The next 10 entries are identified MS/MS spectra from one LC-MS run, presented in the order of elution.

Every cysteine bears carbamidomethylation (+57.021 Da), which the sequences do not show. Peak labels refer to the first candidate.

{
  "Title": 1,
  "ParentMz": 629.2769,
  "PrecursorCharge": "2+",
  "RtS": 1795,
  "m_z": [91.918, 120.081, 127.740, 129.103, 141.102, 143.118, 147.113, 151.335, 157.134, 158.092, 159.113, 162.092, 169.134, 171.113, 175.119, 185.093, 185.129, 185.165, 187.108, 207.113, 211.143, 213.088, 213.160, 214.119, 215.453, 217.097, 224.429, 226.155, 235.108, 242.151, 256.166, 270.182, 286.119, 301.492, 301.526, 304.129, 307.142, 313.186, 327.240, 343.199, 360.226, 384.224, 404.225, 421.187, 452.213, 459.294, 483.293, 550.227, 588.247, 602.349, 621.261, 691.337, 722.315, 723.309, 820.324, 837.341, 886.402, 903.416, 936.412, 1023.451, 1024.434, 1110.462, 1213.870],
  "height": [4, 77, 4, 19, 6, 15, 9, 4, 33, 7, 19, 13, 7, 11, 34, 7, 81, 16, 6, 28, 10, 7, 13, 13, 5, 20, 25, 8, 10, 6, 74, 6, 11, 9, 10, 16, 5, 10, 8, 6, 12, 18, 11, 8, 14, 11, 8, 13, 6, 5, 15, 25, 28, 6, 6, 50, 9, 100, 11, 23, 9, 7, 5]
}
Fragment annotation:
175.12 → y1 +R
421.19 → y3 +MD
550.23 → y4 +E
621.26 → y5 +A
722.32 → y6 +T
837.34 → y7 +D
936.41 → y8 +V
1023.45 → y9 +S
1110.46 → y10 +S
235.11 → b2 +FS
158.09 → y1-NH3
820.32 → y7-NH3
217.10 → b2-H2O
304.13 → b3-H2O
207.11 → a2
120.08 → immonium F
Interpretation: FSSVDTAEMDR, very high, 99%
PTMs: none | Chemical formula: C51H80N14O21S | Precursor mass error: +3.9 ppm | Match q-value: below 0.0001

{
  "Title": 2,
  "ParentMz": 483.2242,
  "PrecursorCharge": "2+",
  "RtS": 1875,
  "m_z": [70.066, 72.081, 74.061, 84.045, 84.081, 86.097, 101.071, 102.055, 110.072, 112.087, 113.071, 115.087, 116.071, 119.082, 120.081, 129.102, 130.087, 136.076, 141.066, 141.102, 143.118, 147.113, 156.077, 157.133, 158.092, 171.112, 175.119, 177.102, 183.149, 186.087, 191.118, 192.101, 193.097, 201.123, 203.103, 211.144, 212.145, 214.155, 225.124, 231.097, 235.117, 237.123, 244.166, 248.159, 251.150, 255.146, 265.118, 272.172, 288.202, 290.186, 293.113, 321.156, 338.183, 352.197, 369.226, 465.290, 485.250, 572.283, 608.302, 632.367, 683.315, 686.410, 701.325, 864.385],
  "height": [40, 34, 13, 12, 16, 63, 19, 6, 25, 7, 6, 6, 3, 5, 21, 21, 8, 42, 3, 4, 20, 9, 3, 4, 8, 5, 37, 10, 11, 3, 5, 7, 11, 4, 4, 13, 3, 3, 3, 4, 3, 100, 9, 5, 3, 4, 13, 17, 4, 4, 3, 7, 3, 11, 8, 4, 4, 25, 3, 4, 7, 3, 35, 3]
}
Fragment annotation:
175.12 → y1 +R
338.18 → y2 +Y
485.25 → y3 +F
572.28 → y4 +S
701.33 → y5 +E
864.39 → y6 +Y
265.12 → b2 +TY
158.09 → y1-NH3
321.16 → y2-NH3
683.32 → y5-H2O
74.06 → a1
237.12 → a2
84.05 → immonium E-H2O
102.06 → immonium E
112.09 → immonium R-NH3
120.08 → immonium F
136.08 → immonium Y
Interpretation: TYESFYR, very high, 99%
PTMs: none | Chemical formula: C45H60N10O14 | Precursor mass error: +5.0 ppm | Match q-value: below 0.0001

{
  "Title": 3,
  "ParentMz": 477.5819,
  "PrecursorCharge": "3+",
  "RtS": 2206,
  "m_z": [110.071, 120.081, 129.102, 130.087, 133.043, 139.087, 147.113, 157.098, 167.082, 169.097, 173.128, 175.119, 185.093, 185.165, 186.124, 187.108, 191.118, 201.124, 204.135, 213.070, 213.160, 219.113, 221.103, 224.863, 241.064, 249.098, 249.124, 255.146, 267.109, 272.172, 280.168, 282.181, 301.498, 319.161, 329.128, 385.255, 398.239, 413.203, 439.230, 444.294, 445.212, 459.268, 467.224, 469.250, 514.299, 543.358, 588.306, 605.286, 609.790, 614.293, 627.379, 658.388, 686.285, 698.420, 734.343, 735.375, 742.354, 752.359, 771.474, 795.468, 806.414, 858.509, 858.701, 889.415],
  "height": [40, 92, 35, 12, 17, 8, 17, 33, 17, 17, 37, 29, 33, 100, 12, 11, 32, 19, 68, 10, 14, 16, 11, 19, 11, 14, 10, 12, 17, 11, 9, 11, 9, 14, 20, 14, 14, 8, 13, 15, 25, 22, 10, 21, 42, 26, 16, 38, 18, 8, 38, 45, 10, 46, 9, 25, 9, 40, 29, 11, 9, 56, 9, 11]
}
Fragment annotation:
147.11 → y1 +K
204.14 → y2 +G
319.16 → y3 +D
605.29 → y7
752.36 → y8 +F
889.42 → y9 +H
445.21 → y9++
609.79 → y12++ +SLE
213.16 → b2 +IV
129.10 → y1-H2O
130.09 → y1-NH3
186.12 → y2-H2O
187.11 → y2-NH3
734.34 → y8-H2O
282.18 → b3-H2O
185.17 → a2
467.22 → internal SLEH
110.07 → immonium H
120.08 → immonium F
Interpretation: IVSLEHFGASADGK, very high, 99%
PTMs: none | Chemical formula: C63H99N17O21 | Precursor mass error: +2.6 ppm | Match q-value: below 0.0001
Further peaks fit a co-eluting peptide: CPAIEIPR, 2+, precursor 478.26. Ions: y1 175.12, y2 272.17, b3 329.13, y3 385.26, y4 514.30, y5 627.38, y6 698.42, y7 795.47

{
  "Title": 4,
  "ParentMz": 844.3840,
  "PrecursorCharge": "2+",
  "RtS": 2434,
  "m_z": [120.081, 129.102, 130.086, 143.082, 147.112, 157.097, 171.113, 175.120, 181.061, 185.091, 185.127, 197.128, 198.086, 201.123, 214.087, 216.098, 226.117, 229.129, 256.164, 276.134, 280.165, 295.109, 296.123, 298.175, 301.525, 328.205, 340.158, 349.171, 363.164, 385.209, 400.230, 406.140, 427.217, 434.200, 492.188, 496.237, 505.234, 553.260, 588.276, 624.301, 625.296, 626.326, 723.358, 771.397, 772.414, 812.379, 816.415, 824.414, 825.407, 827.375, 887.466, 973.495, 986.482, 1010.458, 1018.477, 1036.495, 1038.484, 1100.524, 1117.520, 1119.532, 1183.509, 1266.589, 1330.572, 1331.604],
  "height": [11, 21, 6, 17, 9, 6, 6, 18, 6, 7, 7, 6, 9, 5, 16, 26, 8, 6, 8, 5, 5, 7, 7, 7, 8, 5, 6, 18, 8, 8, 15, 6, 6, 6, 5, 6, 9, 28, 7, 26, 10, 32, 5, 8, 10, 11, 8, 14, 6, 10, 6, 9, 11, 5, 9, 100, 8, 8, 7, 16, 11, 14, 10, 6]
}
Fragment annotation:
147.11 → y1 +K
349.17 → y3 +SD
496.24 → y4 +F
553.26 → y5 +G
624.30 → y6 +A
723.36 → y7 +V
824.41 → y8 +T
1036.50 → y10 +PD
1183.51 → y11 +M[+15.9949]
1330.57 → y12 +F
143.08 → b2 +AA
505.23 → b5 +SQF
129.10 → y1-H2O
130.09 → y1-NH3
1018.48 → y10-H2O
1119.53 → y11-CH4SO
1266.59 → y12-CH4SO
340.16 → b4-H2O
588.28 → b6-CH4SO
1117.52 → b11-H2O
812.38 → prec-CH4SO++
171.11 → internal VA
198.09 → internal SQ-H2O
201.12 → internal TV
216.10 → internal SQ
276.13 → internal QF
295.11 → internal FM[+15.9949]
363.16 → internal SQF
434.20 → internal ASQF
120.08 → immonium F
Interpretation: AASQFM[+15.9949]PDTVAGFSDK, very high, 99%
PTMs: oxidation on M6 | Chemical formula: C73H110N18O26S | Precursor mass error: -1.5 ppm | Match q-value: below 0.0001

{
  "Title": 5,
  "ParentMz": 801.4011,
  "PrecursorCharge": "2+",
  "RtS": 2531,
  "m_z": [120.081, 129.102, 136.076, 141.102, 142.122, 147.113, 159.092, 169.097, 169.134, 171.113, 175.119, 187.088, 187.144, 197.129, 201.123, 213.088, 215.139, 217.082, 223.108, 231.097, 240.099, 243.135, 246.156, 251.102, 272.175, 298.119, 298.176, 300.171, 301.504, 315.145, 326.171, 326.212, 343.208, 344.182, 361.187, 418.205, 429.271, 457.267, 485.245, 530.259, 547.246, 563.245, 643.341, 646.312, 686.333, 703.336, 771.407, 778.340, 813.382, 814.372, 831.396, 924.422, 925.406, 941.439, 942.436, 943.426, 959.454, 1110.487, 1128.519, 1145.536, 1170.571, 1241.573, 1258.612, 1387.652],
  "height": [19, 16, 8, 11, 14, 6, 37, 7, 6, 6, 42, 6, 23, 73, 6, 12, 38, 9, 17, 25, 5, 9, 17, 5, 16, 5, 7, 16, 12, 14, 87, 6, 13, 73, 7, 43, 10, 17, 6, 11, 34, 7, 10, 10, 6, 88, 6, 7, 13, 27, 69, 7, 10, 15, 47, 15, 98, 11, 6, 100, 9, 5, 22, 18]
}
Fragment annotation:
175.12 → y1 +R
361.19 → y3 +GE
418.21 → y4 +G
547.25 → y5 +E
646.31 → y6 +V
703.34 → y7 +G
831.40 → y8 +Q
959.45 → y9 +Q
1145.54 → y10 +W
1258.61 → y11 +L
1387.65 → y12 +E
215.14 → b2 +IT
344.18 → b3 +E
457.27 → b4 +L
643.34 → b5 +W
771.41 → b6 +Q
813.38 → y8-H2O
814.37 → y8-NH3
941.44 → y9-H2O
942.44 → y9-NH3
1128.52 → y10-NH3
197.13 → b2-H2O
326.17 → b3-H2O
187.14 → a2
429.27 → a4
213.09 → internal TE-H2O
231.10 → internal TE
243.14 → internal EL
272.18 → internal LW-CO
300.17 → internal LW
315.15 → internal WQ
530.26 → internal TELW
159.09 → immonium W
Interpretation: ITELWQQGVEGGER, very high, 99%
PTMs: none | Chemical formula: C69H108N20O24 | Precursor mass error: +1.9 ppm | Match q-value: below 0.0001

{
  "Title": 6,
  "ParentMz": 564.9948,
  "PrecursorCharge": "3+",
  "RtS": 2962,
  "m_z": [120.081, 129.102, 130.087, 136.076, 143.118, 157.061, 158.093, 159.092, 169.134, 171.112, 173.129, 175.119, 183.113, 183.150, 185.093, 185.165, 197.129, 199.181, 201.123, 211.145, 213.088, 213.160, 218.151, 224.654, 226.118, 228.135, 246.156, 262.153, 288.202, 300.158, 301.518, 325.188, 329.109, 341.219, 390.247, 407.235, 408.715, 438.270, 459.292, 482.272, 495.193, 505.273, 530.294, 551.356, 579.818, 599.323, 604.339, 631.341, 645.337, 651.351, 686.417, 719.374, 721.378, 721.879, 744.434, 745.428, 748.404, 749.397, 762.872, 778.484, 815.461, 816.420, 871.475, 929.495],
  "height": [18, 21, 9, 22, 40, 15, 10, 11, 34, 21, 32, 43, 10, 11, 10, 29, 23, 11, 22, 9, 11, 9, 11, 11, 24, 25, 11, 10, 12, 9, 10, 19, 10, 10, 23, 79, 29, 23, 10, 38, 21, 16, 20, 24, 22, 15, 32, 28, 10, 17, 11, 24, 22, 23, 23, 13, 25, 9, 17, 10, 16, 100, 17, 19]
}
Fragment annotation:
175.12 → y1 +R
262.15 → y2 +S
390.25 → y3 +K
505.27 → y4 +D
604.34 → y5 +V
719.37 → y6 +D
816.42 → y7 +P
408.72 → y7++
211.15 → b2 +LP
438.27 → b4 +QV
551.36 → b5 +L
778.48 → b7 +IN
158.09 → y1-NH3
183.15 → a2
325.19 → internal PQV
341.22 → internal QVL
Interpretation: LPQVLINVPDVDKSR, very high, 99%
PTMs: none | Chemical formula: C75H129N21O23 | Precursor mass error: +3.3 ppm | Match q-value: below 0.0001

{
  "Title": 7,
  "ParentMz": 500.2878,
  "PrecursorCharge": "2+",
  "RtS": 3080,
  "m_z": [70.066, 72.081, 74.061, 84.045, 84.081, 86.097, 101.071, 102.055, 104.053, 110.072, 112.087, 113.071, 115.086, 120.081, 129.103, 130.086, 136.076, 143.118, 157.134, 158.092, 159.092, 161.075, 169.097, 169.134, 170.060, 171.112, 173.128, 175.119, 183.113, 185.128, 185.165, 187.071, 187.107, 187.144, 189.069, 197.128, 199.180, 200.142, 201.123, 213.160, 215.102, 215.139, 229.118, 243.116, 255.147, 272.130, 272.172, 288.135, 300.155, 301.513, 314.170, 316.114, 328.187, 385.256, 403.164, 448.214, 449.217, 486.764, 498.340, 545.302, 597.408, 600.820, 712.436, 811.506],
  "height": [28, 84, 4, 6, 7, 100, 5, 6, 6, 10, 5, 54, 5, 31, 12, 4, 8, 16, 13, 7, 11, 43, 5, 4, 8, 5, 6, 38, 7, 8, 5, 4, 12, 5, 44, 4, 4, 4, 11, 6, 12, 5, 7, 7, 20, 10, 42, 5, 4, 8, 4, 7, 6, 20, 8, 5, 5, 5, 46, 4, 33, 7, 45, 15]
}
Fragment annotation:
175.12 → y1 +R
272.17 → y2 +P
385.26 → y3 +I
498.34 → y4 +L
597.41 → y5 +V
712.44 → y6 +D
811.51 → y7 +V
189.07 → b2 +GM
288.14 → b3 +V
403.16 → b4 +D
158.09 → y1-NH3
255.15 → y2-NH3
161.08 → a2
185.17 → internal VL-CO
187.11 → internal VD-CO
213.16 → internal VL
215.10 → internal VD
314.17 → internal VDV
328.19 → internal DVL
70.07 → immonium P
72.08 → immonium V
86.10 → immonium L/I
104.05 → immonium M
112.09 → immonium R-NH3
Interpretation: GMVDVLIPR, very high, 99%
PTMs: none | Chemical formula: C44H78N12O12S | Precursor mass error: +2.8 ppm | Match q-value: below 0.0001

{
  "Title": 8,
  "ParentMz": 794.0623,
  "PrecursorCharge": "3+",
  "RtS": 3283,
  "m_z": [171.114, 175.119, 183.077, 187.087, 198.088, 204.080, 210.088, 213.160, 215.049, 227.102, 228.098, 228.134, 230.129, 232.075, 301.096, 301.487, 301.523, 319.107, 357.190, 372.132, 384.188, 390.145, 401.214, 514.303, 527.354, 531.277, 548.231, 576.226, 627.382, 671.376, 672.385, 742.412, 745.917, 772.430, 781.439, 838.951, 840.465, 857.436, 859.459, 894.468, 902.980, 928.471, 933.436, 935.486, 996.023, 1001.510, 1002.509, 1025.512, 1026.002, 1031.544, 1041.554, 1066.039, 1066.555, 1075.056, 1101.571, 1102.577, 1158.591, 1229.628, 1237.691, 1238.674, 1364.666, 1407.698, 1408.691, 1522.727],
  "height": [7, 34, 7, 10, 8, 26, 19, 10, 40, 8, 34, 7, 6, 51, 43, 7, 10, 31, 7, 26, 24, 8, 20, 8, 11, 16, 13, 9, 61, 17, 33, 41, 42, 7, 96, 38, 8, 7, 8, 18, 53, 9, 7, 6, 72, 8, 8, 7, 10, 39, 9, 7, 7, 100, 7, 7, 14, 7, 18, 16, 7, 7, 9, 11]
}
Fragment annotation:
175.12 → y1 +R
401.21 → y3 +PE
514.30 → y4 +L
627.38 → y5 +L
742.41 → y6 +D
857.44 → y7 +D
928.47 → y8 +A
1041.55 → y9 +L
1237.69 → y11 +PV
745.92 → y13++ +PR
781.44 → y14++ +A
838.95 → y15++ +D
902.98 → y16++ +Q
996.02 → y17++ +W
1031.54 → y18++ +A
1075.06 → y19++ +S
232.08 → b2 +AC
319.11 → b3 +S
390.15 → b4 +A
576.23 → b5 +W
384.19 → y3-NH3
772.43 → y14-H2O++
894.47 → y16-NH3++
1066.04 → y19-H2O++
1066.56 → y19-NH3++
301.10 → b3-H2O
372.13 → b4-H2O
204.08 → a2
548.23 → a5
213.16 → internal VL
227.10 → internal PE
Interpretation: ACSAWQDAPRPVLADDLLPER, very high, 99%
PTMs: only the fixed ones | Chemical formula: C103H162N30O33S | Precursor mass error: +0.4 ppm | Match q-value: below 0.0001

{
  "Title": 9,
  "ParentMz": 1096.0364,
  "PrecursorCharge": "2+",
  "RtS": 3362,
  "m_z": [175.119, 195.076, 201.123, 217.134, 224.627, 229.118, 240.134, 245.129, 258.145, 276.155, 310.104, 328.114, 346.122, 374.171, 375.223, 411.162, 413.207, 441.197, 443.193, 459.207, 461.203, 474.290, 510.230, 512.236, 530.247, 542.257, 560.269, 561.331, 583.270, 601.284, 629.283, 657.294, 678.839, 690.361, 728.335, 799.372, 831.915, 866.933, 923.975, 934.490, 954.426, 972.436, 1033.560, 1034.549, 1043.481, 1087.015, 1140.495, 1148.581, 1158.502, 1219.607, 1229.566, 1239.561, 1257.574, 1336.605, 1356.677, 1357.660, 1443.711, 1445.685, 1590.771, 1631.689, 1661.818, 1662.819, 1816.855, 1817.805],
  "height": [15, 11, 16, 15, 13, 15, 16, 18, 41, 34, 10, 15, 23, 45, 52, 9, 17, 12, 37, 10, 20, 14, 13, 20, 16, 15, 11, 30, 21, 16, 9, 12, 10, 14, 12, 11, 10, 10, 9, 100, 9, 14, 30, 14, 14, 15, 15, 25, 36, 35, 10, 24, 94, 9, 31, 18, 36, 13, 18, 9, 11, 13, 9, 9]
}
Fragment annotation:
276.16 → y2 +EK
375.22 → y3 +V
474.29 → y4 +V
561.33 → y5 +S
690.36 → y6 +E
934.49 → y8 +PF
1033.56 → y9 +V
1148.58 → y10 +D
1219.61 → y11 +A
1356.68 → y12 +H
678.84 → y12++
1443.71 → y13 +S
1590.77 → y14 +F
1661.82 → y15 +A
866.93 → y16++ +A
346.12 → b3 +ETD
459.21 → b4 +L
530.25 → b5 +A
601.28 → b6 +A
972.44 → b9 +FSH
1043.48 → b10 +A
1158.50 → b11 +D
1257.57 → b12 +V
629.28 → b12++
1816.86 → b17
258.15 → y2-H2O
328.11 → b3-H2O
441.20 → b4-H2O
512.24 → b5-H2O
583.27 → b6-H2O
954.43 → b9-H2O
1140.50 → b11-H2O
1239.56 → b12-H2O
1336.61 → b13-H2O
1087.02 → prec-H2O++
201.12 → internal DL-CO
217.13 → internal PF-CO
229.12 → internal DL
245.13 → internal PF
374.17 → internal PFE
411.16 → internal SHAD
461.20 → internal PFES
560.27 → internal PFESV
1662.82 → y15 13C
Interpretation: ETDLAAFSHADVPFESVVEK, very high, 99%
PTMs: none | Chemical formula: C98H147N23O34 | Precursor mass error: +4.6 ppm | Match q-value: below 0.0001

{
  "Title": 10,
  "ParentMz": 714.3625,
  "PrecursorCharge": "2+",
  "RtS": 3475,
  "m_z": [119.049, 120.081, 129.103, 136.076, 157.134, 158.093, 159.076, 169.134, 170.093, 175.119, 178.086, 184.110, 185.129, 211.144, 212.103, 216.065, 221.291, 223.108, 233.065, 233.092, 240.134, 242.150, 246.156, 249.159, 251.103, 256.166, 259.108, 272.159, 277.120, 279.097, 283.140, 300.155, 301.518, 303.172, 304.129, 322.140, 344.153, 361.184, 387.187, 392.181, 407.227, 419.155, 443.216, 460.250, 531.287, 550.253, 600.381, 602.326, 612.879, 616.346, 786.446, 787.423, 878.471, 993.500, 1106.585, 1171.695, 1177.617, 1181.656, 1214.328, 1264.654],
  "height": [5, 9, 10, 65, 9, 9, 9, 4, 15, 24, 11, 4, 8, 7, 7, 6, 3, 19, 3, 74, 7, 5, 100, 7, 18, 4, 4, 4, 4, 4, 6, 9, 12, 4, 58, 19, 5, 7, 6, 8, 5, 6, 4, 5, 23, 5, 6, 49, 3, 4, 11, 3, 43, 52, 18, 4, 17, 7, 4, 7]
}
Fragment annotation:
175.12 → y1 +R
246.16 → y2 +A
361.18 → y3 +D
460.25 → y4 +V
531.29 → y5 +A
602.33 → y6 +A
878.47 → y8 +YL
993.50 → y9 +D
1106.59 → y10 +L
1177.62 → y11 +A
1264.65 → y12 +S
251.10 → b2 +YS
322.14 → b3 +A
550.25 → b5 +LD
158.09 → y1-NH3
344.15 → y3-NH3
233.09 → b2-H2O
304.13 → b3-H2O
223.11 → a2
157.13 → internal AL-CO
159.08 → internal SA
185.13 → internal AL
242.15 → internal AAV
256.17 → internal LAA
272.16 → internal SAL
279.10 → internal DY
300.16 → internal ALD
387.19 → internal SALD
392.18 → internal LDY
136.08 → immonium Y
Interpretation: YSALDYLAAVDAR, very high, 99%
PTMs: none | Chemical formula: C64H98N16O21 | Precursor mass error: +0.8 ppm | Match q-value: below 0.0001

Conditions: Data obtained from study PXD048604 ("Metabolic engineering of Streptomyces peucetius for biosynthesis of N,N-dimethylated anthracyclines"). Sample from Streptomyces peucetius subsp. caesius. Protease used: trypsin. Instrument used: Q Exactive HF. Fragmentation used: HCD.